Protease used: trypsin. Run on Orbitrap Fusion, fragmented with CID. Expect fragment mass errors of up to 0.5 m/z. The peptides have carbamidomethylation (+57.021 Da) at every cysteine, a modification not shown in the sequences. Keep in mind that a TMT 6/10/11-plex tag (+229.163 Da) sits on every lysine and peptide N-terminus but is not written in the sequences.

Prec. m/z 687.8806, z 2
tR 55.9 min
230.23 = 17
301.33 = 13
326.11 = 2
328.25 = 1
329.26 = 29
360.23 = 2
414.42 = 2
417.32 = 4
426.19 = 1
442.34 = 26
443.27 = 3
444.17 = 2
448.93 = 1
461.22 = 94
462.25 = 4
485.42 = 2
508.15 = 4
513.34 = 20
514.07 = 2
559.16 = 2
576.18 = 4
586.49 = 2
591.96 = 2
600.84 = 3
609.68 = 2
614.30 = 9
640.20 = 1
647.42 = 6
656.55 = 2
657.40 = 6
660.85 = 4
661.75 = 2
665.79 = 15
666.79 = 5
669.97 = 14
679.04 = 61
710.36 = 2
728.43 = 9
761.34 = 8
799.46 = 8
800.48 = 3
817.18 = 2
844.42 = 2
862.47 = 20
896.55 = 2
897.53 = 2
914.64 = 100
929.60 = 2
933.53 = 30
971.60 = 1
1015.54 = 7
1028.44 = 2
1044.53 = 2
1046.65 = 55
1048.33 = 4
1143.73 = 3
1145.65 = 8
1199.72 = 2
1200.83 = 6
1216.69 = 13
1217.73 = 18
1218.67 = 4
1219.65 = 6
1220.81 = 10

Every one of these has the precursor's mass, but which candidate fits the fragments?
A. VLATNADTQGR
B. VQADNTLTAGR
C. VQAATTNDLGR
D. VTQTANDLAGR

(A)
For the b and y ions, the match counts are 18 for A, 5 for B, 4 for C and 6 for D.

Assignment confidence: 0.99
Explained peaks:
- y3, 360.23
- y4, 461.22
- y5, 576.18
- y6, 647.42
- y7, 761.34
- y8, 862.47
- y9, 933.53
- y10, 1046.65
- b1, 329.26
- b2, 442.34
- b3, 513.34
- b4, 614.30
- b5, 728.43
- b6, 799.46
- b7, 914.64
- b8, 1015.54
- b9, 1143.73
- b10, 1200.83
- y8-18, 844.42
- b7-18, 896.55
- b7-17, 897.53
- a1, 301.33
- a2, 414.42
- a3, 485.42
- precursor-18^2, 679.04
- y4+i, 462.25
- b6+i, 800.48